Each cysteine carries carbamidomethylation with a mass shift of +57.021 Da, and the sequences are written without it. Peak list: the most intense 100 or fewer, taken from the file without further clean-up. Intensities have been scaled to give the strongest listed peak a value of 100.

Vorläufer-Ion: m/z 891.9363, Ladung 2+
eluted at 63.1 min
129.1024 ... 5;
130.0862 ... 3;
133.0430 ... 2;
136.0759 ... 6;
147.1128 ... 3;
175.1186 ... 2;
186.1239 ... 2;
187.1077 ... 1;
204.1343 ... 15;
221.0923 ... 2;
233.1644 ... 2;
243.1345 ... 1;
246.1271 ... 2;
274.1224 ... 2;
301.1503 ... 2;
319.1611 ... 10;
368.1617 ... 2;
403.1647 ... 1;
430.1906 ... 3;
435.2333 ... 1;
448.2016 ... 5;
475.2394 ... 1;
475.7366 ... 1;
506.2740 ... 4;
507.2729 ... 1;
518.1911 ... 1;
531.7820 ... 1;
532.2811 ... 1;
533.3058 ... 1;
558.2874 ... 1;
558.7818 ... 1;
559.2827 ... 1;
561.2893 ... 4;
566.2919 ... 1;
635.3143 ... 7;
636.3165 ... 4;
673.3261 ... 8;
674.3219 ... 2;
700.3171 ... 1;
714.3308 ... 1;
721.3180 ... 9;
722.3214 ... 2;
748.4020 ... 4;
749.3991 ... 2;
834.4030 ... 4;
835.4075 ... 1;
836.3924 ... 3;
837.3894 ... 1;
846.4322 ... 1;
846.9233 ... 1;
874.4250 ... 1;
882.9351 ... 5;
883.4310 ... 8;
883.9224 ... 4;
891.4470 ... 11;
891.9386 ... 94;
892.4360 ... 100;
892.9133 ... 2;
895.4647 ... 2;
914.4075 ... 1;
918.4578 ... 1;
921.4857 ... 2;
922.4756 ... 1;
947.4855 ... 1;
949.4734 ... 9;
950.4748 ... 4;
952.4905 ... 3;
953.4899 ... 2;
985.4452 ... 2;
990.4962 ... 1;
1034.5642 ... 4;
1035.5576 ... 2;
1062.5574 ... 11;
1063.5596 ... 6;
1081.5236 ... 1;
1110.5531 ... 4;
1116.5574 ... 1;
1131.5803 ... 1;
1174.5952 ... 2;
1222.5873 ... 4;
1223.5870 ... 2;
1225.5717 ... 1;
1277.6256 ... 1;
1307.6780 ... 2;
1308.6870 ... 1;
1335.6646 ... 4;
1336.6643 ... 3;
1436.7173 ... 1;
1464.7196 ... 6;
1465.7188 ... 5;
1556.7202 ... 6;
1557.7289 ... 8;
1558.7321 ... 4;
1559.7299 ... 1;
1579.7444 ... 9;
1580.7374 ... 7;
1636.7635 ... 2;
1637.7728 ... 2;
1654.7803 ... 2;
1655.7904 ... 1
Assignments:
| m/z | ion |
|---|---|
| 147.1128 | y1+ +K |
| 204.1343 | y2+ +G |
| 319.1611 | y3+ +D |
| 448.2016 | y4+ +E |
| 561.2893 | y5+ +L |
| 721.3180 | y6+ +C |
| 834.4030 | y7+ +I |
| 947.4855 | y8+ +I |
| 1110.5531 | y9+ +Y |
| 1225.5717 | y10+ +D |
| 673.3261 | b6+ |
| 836.3924 | b7+ +Y |
| 949.4734 | b8+ +I |
| 475.2394 | b8++ |
| 1062.5574 | b9+ +I |
| 531.7820 | b9++ |
| 1222.5873 | b10+ +C |
| 1335.6646 | b11+ +L |
| 1464.7196 | b12+ +E |
| 1579.7444 | b13+ +D |
| 1636.7635 | b14+ +G |
| 129.1024 | y1-H2O+ |
| 130.0862 | y1-NH3+ |
| 186.1239 | y2-H2O+ |
| 187.1077 | y2-NH3+ |
| 301.1503 | y3-H2O+ |
| 430.1906 | y4-H2O+ |
| 1034.5642 | a9+ |
| 1307.6780 | a11+ |
| 1436.7173 | a12+ |
| 882.9351 | prec-H2O++ |
| 883.4310 | prec-NH3++ |
| 891.9386 | prec++ |
| 243.1345 | LE internal |
| 246.1271 | IC-CO internal |
| 274.1224 | IC internal |
| 403.1647 | CLE internal |
| 518.1911 | CLED internal |
| 133.0430 | imm C(cam) |
| 136.0759 | imm Y |
| 475.7366 | b8++ isotope |
| 722.3214 | y6+ isotope |
| 835.4075 | y7+ isotope |
| 837.3894 | b7+ isotope |
| 892.4360 | prec++ isotope |
| 950.4748 | b8+ isotope |
| 1063.5596 | b9+ isotope |
| 1223.5870 | b10+ isotope |
| 1308.6870 | a11+ isotope |
| 1336.6643 | b11+ isotope |
| 1465.7188 | b12+ isotope |
| 1580.7374 | b13+ isotope |
| 1637.7728 | b14+ isotope |
Leading candidate: RSVTNDYIICLEDGK [99%]
Mods: only the fixed ones; Elemental formula: C75H123N21O27S; Theoretical neutral mass: 1781.8618 Da; Error: -2.1 ppm; Share of listed intensity explained: 79%; Measured neutral mass: 1781.858 Da

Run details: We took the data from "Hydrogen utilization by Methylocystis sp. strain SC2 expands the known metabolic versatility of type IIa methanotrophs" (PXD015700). Species: Methylocystis hydrogenophila. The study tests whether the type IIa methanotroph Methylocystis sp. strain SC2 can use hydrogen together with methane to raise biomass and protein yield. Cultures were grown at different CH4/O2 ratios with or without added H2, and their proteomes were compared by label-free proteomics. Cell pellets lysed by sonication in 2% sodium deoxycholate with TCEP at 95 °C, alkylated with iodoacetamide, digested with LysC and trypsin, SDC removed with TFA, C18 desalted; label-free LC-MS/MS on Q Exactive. Conditions of this sample: strain: SC2; material: cells. Proteins were proteolysed with trypsin. Spectrometer: Q Exactive.